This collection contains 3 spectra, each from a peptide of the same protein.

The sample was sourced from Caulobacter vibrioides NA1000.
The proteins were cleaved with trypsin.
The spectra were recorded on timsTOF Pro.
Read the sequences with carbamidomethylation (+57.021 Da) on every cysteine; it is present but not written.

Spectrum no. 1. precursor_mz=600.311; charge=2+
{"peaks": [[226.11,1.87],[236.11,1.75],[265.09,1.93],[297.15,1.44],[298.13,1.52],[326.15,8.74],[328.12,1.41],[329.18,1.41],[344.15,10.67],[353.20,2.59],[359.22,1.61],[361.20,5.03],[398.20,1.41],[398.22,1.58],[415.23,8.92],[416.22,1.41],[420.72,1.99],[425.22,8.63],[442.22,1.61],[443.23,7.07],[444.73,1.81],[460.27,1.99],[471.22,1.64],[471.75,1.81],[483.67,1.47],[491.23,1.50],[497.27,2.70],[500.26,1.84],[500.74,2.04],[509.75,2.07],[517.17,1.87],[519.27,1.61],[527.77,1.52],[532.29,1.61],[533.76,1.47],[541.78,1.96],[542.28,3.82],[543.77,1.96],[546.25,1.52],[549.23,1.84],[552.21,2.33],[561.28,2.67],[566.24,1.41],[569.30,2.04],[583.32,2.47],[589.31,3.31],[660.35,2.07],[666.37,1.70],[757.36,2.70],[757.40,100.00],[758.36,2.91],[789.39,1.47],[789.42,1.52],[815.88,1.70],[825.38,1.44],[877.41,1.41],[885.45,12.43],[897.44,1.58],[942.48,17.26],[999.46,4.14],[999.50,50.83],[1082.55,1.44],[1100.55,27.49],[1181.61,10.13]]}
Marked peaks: b4-H2O+ (297.15), y2+ (361.20), a6+ (415.23), b6-H2O+ (425.22), b6+ (443.23), y3+ (460.27), y9++ (471.75), y10++ (500.26), y11-H2O++ (541.78), y4+ (589.31), y5+ (660.35), y6+ (757.40), y8+ (885.45), y9+ (942.48), y10+ (999.50), y11-H2O+ (1082.55), y11+ (1100.55)
Match: VTGGGAPAEVWR - 99%

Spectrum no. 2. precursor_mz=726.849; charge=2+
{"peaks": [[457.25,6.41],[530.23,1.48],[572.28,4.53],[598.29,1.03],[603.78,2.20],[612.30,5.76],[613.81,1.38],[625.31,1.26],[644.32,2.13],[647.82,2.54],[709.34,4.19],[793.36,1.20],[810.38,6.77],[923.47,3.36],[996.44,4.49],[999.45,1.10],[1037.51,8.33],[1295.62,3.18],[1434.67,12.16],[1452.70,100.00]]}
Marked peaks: y4+ (457.25), b5+ (530.23), y5+ (572.28), y10-NH3++ (603.78), y10++ (612.30), b6-H2O+ (625.31), y11++ (647.82), y6+ (709.34), y7-NH3+ (793.36), y7+ (810.38), y8+ (923.47), b9+ (996.44), y9+ (1037.51), precursor+ (1452.70)
Match: SAAWNLTHDGPQR - 99%

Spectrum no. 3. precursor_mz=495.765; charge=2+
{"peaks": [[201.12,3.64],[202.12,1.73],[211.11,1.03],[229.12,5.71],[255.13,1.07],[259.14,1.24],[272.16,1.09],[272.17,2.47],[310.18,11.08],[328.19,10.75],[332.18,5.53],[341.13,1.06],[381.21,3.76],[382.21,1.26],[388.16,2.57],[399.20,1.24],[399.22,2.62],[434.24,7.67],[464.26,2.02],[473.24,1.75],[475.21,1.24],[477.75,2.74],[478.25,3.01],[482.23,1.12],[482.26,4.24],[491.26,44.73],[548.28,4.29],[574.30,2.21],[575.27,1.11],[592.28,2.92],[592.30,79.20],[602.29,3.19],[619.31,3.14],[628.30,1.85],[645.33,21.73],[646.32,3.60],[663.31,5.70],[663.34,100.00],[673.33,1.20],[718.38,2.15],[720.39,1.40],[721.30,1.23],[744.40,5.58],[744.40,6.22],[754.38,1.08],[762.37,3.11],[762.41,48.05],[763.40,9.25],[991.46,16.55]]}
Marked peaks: a2+ (201.12), b2-H2O+ (211.11), b2+ (229.12), y2-NH3+ (259.14), int. VAT (272.16), b3-H2O+ (310.18), b3+ (328.19), b4-H2O+ (381.21), b4+ (399.22), y4+ (434.24), y5-H2O+ (473.24), b5-H2O+ (482.26), y5+ (491.26), y6-H2O+ (574.30), y6-NH3+ (575.27), y6+ (592.30), y7-H2O+ (645.33), y7-NH3+ (646.32), y7+ (663.34), y8-H2O+ (744.40), y8+ (762.41)
Match: EVVATGTGTR - 99%

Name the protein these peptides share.
Multimodular transpeptidase-transglycosylase PbpX (pbpX, A0A0H3C6C5).

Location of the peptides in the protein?
SAAWNLTHDGPQR (119-131), EVVATGTGTR (525-534), VTGGGAPAEVWR (581-592).

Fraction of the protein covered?
They cover 35 of 653 residues (5%).